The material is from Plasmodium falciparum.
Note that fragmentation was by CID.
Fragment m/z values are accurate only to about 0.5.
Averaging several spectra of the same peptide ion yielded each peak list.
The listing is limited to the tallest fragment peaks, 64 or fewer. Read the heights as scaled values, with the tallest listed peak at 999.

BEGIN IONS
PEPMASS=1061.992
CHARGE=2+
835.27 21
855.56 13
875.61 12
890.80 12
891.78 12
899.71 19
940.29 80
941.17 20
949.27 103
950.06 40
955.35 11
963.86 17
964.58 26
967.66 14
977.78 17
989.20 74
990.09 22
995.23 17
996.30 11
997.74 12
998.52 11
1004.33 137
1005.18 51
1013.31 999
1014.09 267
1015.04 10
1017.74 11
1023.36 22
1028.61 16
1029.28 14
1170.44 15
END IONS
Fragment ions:
ion	m/z
b17-H3PO4++	940.29
precursor-H3PO4++	1013.31
Shortlist:
1) VKC(cam)HAC(cam)VGGT(ph)VVREDIDK (tentative, 60%)
2) anything else (tentative, 40%)